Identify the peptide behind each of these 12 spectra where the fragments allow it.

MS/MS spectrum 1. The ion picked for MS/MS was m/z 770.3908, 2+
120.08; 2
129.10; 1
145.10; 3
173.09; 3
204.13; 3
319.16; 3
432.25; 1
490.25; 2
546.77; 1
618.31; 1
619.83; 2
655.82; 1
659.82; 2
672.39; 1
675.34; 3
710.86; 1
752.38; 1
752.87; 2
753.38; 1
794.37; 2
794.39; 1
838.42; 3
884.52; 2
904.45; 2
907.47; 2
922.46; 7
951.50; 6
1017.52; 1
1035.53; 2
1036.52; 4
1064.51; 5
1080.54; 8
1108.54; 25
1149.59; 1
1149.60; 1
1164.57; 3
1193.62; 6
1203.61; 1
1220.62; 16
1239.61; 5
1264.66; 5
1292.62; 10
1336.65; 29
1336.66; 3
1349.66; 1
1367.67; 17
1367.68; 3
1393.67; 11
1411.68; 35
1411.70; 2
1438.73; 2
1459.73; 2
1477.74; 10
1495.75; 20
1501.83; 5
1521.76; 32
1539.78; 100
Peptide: TAFGQLPILEIDGK with a calcium ion in place of two protons (+37.947 Da) (unlocalised)
Confidence: 0.90
Measured neutral mass: 1538.767 Da
Marked peaks: 120.08 imm(F); 129.10 y1-H2O+; 145.10 a2+; 173.09 b2+; 204.13 y2+; 319.16 y3+; 432.25 y4+; 675.34 y12-H2O++; 710.86 y13-H2O++; 904.45 y8-H2O+; 922.46 y8+; 1017.52 y9-H2O+; 1035.53 y9+; 1080.54 a10+; 1108.54 b10+; 1203.61 b11-H2O+; 1220.62 y11+; 1336.65 b12+; 1349.66 y12-H2O+; 1367.68 y12+; 1393.67 b13+; 1438.73 y13+; 1539.78 prec+

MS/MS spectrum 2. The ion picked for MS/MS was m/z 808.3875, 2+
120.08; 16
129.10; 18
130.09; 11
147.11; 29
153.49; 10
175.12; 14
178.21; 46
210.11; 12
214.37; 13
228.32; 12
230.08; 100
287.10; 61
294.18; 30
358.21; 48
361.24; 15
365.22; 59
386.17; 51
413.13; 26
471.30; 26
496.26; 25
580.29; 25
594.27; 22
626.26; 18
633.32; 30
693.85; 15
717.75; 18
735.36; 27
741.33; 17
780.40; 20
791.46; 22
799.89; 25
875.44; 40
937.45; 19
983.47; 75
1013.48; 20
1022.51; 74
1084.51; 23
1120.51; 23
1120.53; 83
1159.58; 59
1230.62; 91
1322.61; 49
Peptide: NN[Deamidated]GVAHFLEHMAFK
Confidence: 0.70
Lower-ranked matches: N[Deamidated]NGVAHFLEHMAFK (confidence 0.30)
Positional isomers that this scan does not fully resolve.
Measured neutral mass: 1614.760 Da
Marked peaks (best match): 120.08 imm(F); 129.10 y1-H2O+; 130.09 y1-NH3+; 147.11 y1+; 230.08 b2+; 287.10 b3+; 294.18 y2+; 365.22 y3+; 386.17 b4+; 496.26 y4+; 580.29 y9++; 594.27 b6+; 633.32 y5+; 693.85 y12++; 741.33 b7+; 799.89 prec-NH3++; 875.44 y7+; 983.47 b9+; 1022.51 y8+; 1120.51 b10+; 1159.58 y9+; 1230.62 y10+; 1322.61 b12+

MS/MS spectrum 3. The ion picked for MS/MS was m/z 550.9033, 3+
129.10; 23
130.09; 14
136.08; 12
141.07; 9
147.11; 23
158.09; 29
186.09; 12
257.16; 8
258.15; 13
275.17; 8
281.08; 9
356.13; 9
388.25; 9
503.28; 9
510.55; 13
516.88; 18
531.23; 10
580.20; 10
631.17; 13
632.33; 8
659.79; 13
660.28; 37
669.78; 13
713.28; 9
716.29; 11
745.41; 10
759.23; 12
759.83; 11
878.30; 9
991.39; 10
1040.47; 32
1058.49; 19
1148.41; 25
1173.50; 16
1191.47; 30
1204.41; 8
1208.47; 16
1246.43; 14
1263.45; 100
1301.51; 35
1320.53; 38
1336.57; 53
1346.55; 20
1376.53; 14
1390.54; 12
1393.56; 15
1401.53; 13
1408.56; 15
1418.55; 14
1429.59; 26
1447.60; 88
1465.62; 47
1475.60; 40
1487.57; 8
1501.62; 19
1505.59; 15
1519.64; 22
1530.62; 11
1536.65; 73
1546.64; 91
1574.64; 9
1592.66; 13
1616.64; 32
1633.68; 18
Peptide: NAEYDQFLEDLQK with a calcium ion in place of two protons (+37.947 Da); the site is not settled
Confidence: 0.90
Measured neutral mass: 1649.688 Da
Marked peaks: 129.10 y1-H2O+; 130.09 y1-NH3+; 136.08 imm(Y); 147.11 y1+; 158.09 a2+; 186.09 b2+; 257.16 y2-H2O+; 258.15 y2-NH3+; 275.17 y2+; 388.25 y3+; 503.28 y4+; 631.17 b5+; 632.33 y5+; 659.79 y10-H2O++; 660.28 y10-NH3++; 745.41 y6+; 759.23 b6+; 759.83 y12-H2O++; 1148.41 b9+; 1173.50 y9+; 1246.43 b10-NH3+; 1263.45 b10+; 1336.57 y10+; 1376.53 b11+; 1447.60 y11-H2O+; 1465.62 y11+; 1487.57 b12-NH3+; 1519.64 y12-NH3+; 1536.65 y12+

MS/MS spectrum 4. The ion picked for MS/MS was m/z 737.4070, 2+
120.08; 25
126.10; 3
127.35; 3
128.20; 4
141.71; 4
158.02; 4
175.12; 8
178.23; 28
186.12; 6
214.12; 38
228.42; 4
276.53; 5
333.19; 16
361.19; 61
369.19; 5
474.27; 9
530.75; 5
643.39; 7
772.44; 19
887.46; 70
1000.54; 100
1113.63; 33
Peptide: [Carbamyl]-GLFIIDELQNLR
Confidence: 0.85
Elemental formula: C66H108N18O20; Calculated mass: 1472.7987 Da; Measured neutral mass: 1472.799 Da; Residues the ladder does not order: G1-L2, L8-L11
Marked peaks: 120.08 imm(F); 175.12 y1+; 186.12 a2+; 214.12 b2+; 333.19 a3+; 361.19 b3+; 474.27 b4+; 643.39 y5+; 772.44 y6+; 887.46 y7+; 1000.54 y8+; 1113.63 y9+

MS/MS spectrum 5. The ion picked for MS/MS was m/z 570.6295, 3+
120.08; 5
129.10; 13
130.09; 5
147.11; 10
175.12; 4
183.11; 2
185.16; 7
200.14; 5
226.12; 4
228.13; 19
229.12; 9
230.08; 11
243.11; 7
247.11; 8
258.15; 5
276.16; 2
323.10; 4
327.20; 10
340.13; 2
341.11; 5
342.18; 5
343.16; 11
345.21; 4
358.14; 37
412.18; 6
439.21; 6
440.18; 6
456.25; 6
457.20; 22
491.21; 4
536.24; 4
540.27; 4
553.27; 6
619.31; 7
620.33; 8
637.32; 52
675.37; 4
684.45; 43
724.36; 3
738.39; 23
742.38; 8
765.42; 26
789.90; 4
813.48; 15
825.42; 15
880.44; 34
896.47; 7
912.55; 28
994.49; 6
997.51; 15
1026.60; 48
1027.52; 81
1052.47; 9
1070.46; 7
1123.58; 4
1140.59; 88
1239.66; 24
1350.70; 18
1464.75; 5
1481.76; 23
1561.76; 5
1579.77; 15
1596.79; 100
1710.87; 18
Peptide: LN[Deamidated]NQVLFDKPTYEK
Confidence: 0.50
Lower-ranked matches: LNN[Deamidated]QVLFDKPTYEK (confidence 0.45)
Positional isomers that this scan does not fully resolve.
Measured neutral mass: 1708.867 Da
Marked peaks (best match): 120.08 imm(F); 129.10 y1-H2O+; 130.09 y1-NH3+; 147.11 y1+; 200.14 int QV-CO; 228.13 int QV; 229.12 b2+; 230.08 int N[Deamidated]N; 243.11 int NQ; 258.15 y2-H2O+; 276.16 y2+; 327.20 int KPT; 342.18 int NQV; 343.16 b3+; 358.14 int N[Deamidated]NQ; 439.21 y3+; 457.20 int N[Deamidated]NQV; 491.21 int PTYE; 540.27 y4+; 553.27 b5-NH3+; 619.31 y5-H2O+; 620.33 y10++; 637.32 y5+; 675.37 y11-H2O++; 765.42 y6+; 789.90 y13-H2O++; 880.44 y7+; 1027.52 y8+; 1123.58 y9-NH3+; 1140.59 y9+; 1239.66 y10+; 1350.70 y11-NH3+; 1464.75 y12-NH3+; 1481.76 y12+; 1579.77 y13-NH3+; 1596.79 y13+

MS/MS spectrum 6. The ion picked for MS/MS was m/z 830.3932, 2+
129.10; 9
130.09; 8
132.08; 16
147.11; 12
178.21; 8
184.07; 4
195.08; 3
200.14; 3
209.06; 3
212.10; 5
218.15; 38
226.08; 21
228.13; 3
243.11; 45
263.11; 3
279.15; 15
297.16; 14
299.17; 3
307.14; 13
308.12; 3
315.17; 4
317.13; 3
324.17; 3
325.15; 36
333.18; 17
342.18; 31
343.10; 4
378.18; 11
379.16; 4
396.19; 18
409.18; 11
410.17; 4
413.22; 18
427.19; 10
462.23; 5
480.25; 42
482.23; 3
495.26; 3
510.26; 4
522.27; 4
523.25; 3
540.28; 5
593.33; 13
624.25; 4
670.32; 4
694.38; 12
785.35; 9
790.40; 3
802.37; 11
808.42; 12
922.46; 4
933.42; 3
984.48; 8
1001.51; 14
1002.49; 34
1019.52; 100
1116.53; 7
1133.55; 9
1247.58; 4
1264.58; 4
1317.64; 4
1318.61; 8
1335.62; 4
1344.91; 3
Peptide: N[Ammonia-loss]QVAMNPNNTIFDAK
Confidence: 0.35
Lower-ranked matches: NQ[Ammonia-loss]VAMNPNNTIFDAK (confidence 0.10)
Positional isomers that this scan does not fully resolve.
Measured neutral mass: 1658.772 Da
Marked peaks (best match): 129.10 y1-H2O+; 130.09 y1-NH3+; 147.11 y1+; 200.14 y2-H2O+; 209.06 b2-NH3+; 212.10 int NP; 218.15 y2+; 226.08 b2+; 228.13 int QV; 297.16 a3+; 299.17 int QVA; 307.14 b3-H2O+; 308.12 b3-NH3+; 315.17 y3-H2O+; 317.13 int AMN; 325.15 b3+; 333.18 y3+; 378.18 b4-H2O+; 379.16 b4-NH3+; 396.19 b4+; 427.19 int PNNT; 462.23 y4-H2O+; 480.25 y4+; 510.26 y9++; 540.28 int PNNTI; 593.33 y5+; 624.25 b6-NH3+; 694.38 y6+; 790.40 y7-H2O+; 808.42 y7+; 922.46 y8+; 1001.51 y9-H2O+; 1002.49 y9-NH3+; 1019.52 y9+; 1116.53 y10-NH3+; 1133.55 y10+; 1247.58 y11-NH3+; 1264.58 y11+; 1318.61 y12-NH3+; 1335.62 y12+

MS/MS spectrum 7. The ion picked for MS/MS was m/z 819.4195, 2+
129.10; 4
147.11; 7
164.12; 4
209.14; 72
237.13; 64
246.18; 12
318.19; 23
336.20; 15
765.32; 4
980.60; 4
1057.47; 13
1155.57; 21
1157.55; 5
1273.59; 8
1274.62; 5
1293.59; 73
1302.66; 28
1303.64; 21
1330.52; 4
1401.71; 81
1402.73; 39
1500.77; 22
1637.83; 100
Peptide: HVVFGTVVEGMDVVK and a sodium ion in place of a proton (+21.982 Da), position not fixed by the fragments
Confidence: 0.90
Measured neutral mass: 1636.824 Da
Marked peaks: 129.10 y1-H2O+; 147.11 y1+; 209.14 a2+; 237.13 b2+; 246.18 y2+; 318.19 b3-H2O+; 336.20 b3+; 1155.57 y11+; 1293.59 b12+; 1401.71 y13+; 1500.77 y14+; 1637.83 prec+

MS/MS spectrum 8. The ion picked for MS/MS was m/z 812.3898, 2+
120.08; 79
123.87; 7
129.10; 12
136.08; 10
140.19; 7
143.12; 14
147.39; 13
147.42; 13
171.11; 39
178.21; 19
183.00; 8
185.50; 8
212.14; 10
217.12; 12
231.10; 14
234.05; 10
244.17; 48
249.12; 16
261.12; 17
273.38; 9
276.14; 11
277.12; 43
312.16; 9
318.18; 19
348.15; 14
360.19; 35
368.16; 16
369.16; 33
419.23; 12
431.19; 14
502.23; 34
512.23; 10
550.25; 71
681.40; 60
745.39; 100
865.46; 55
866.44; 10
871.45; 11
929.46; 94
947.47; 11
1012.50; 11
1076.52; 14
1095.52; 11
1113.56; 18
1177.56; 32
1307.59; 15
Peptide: VAFETEW[Oxidation]PEM[Oxidation]KPK
Confidence: 0.70
Measured neutral mass: 1622.765 Da
Marked peaks: 120.08 imm(F); 129.10 y1-H2O+; 143.12 a2+; 171.11 b2+; 231.10 int ET; 244.17 y2+; 249.12 int FE-CO; 276.14 int M[Oxidation]K; 277.12 int FE; 318.18 b3+; 348.15 int AFE; 502.23 int PEM[Oxidation]K; 681.40 y6-CH4SO+; 745.39 y6+; 929.46 y7-H2O+; 947.47 y7+; 1076.52 y8+; 1113.56 y9-CH4SO+; 1177.56 y9+

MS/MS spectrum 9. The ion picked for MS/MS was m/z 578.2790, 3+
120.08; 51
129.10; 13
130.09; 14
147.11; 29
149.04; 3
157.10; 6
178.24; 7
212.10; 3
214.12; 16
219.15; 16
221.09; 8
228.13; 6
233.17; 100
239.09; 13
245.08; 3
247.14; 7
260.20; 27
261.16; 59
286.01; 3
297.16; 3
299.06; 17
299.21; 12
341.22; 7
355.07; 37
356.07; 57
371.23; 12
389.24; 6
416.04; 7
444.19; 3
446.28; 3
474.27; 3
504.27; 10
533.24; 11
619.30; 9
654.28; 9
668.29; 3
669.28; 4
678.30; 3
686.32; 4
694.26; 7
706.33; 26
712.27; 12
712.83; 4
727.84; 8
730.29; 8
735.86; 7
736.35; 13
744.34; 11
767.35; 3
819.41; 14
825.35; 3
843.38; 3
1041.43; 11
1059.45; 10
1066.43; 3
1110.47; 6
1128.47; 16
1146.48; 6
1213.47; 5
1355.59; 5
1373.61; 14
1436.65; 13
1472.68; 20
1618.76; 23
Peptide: IFVGGLSSEISDDEIK with an aluminium ion in place of three protons (+23.958 Da) (unlocalised)
Confidence: 0.90
Measured neutral mass: 1731.815 Da
Marked peaks: 120.08 imm(F); 129.10 y1-H2O+; 130.09 y1-NH3+; 147.11 y1+; 157.10 int VG; 214.12 int VGG; 219.15 int FV-CO; 228.13 int GGL; 233.17 a2+; 245.08 int DE; 247.14 int FV; 260.20 y2+; 261.16 b2+; 371.23 y3-H2O+; 389.24 y3+; 446.28 a5+; 474.27 b5+; 504.27 y4+; 619.30 y5+; 678.30 y13-H2O++; 706.33 y6+; 727.84 y14-H2O++; 819.41 y7+; 1041.43 y9-H2O+; 1059.45 y9+; 1128.47 y10-H2O+; 1146.48 y10+; 1355.59 y13-H2O+; 1373.61 y13+; 1472.68 y14+

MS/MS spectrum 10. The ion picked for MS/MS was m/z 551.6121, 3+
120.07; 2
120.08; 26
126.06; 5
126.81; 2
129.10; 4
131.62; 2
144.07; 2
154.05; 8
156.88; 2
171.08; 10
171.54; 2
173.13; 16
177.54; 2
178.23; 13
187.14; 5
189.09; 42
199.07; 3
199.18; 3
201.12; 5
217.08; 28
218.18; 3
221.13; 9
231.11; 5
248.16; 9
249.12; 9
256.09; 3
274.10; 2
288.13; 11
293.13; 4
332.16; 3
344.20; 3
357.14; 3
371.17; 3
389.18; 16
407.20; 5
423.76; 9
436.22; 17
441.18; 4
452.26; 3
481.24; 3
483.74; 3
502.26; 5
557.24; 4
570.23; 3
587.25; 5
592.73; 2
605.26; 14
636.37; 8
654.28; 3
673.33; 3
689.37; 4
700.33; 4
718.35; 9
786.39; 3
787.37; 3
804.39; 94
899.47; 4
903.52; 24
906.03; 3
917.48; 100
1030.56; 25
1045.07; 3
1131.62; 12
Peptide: SEGTFTIIDT[Dehydrated]GIGMTK
Confidence: 0.80
Lower-ranked matches: SEGTFTIID[Dehydrated]TGIGMTK (confidence 0.05)
Positional isomers that this scan does not fully resolve.
Measured neutral mass: 1651.814 Da
Marked peaks (best match): 120.08 imm(F); 129.10 y1-H2O+; 189.09 a2+; 199.07 b2-H2O+; 217.08 b2+; 221.13 int TF-CO; 231.11 int TF-H2O; 248.16 y2+; 249.12 int TF; 256.09 b3-H2O+; 274.10 b3+; 357.14 b4-H2O+; 407.20 int GTFT; 436.22 y4+; 605.26 b6-H2O+; 689.37 y7+; 718.35 b7-H2O+; 786.39 y8-H2O+; 787.37 y8-NH3+; 804.39 y8+; 899.47 y9-H2O+; 917.48 y9+; 1030.56 y10+; 1131.62 y11+

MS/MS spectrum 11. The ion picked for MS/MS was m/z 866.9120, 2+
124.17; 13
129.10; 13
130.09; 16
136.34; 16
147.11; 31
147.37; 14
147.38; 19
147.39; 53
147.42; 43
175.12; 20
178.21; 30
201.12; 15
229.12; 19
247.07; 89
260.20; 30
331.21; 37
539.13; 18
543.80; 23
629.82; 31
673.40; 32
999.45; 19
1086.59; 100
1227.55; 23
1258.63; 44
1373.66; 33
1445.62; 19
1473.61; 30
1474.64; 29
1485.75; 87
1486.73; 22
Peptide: MDLN[Deamidated]GDGQIDRQELK
Confidence: 0.99
Elemental formula: C70H117N21O28S; Calculated mass: 1731.8098 Da; Measured neutral mass: 1731.809 Da; Residues the ladder does not order: M1-D2, G5-D6, G7-D10, R11-E13
Marked peaks: 129.10 y1-H2O+; 130.09 y1-NH3+; 147.11 y1+; 201.12 int DL-CO; 229.12 int DL; 247.07 b2+; 260.20 y2+; 543.80 y9++; 629.82 y11++; 673.40 y5+; 1086.59 y9+; 1258.63 y11+; 1373.66 y12+; 1473.61 b13+; 1486.73 y13+

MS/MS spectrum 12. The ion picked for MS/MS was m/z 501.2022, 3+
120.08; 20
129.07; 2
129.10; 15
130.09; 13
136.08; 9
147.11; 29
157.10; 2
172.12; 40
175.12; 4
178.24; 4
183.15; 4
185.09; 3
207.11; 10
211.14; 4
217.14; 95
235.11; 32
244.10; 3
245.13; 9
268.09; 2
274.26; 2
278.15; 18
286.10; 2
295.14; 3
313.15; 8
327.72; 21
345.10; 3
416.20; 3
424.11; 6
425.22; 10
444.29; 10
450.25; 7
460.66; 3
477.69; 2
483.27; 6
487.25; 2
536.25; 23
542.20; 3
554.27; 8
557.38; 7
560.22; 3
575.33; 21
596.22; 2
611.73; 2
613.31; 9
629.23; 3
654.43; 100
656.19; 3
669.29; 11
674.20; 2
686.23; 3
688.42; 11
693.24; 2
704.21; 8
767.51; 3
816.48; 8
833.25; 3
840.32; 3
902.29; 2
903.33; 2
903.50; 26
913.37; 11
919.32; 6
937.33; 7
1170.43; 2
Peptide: MISSENFDEFMK and an aluminium ion in place of three protons (+23.958 Da), position not fixed by the fragments
Confidence: 0.90
Measured neutral mass: 1500.585 Da
Marked peaks: 120.08 imm(F); 129.10 y1-H2O+; 130.09 y1-NH3+; 147.11 y1+; 217.14 a2+; 245.13 b2+; 278.15 y2+; 425.22 y3+; 477.69 y7++; 536.25 y4-H2O+; 542.20 y8++; 554.27 y4+; 629.23 y10++; 693.24 y5+; 840.32 y6+; 937.33 y7-NH3+; 1170.43 y9+

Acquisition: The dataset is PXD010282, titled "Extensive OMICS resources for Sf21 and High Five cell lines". The study covers Spodoptera frugiperda and Trichoplusia ni. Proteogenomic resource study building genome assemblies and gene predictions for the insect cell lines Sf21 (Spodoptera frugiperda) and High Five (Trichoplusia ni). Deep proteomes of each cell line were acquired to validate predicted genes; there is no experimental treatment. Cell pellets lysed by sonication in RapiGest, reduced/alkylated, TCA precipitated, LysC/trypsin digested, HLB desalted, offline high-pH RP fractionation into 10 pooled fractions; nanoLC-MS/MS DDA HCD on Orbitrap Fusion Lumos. Cleavage enzyme: trypsin. Processing: isotope clusters collapsed and converted to charge 1; other peaks left as measured.